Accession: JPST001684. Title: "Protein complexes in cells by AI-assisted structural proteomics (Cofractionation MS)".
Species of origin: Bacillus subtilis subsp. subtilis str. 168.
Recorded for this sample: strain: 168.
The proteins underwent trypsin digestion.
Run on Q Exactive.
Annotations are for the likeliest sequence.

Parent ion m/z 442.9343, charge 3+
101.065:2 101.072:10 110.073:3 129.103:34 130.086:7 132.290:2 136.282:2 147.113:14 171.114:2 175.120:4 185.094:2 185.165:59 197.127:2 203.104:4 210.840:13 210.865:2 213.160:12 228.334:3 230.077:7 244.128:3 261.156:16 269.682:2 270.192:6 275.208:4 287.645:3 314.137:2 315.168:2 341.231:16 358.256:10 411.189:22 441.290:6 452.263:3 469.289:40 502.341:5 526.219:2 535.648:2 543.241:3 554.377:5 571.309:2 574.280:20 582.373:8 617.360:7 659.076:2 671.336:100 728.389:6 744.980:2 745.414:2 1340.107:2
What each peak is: Imm-Q = 101.072; y1-H2O = 129.103; y1-NH3 = 130.086; y1 = 147.113; b2 = 270.192; y2 = 275.208; b3 = 341.231; b4-NH3 = 452.263; b4 = 469.289; y4 = 502.341; a5 = 554.377; b5 = 582.373; y5 = 617.360; y6-NH3 = 728.389; y6 = 745.414
Proposed peptide: RIAQLQDNIKK (prob. 0.99)
Elemental formula: C57H103N19O17; Precursor error: +2.4 ppm; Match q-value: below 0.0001; Species: Bacillus subtilis; Neutral mass: 1325.781 Da; Residues the ladder does not order: R1-I2, N8-I9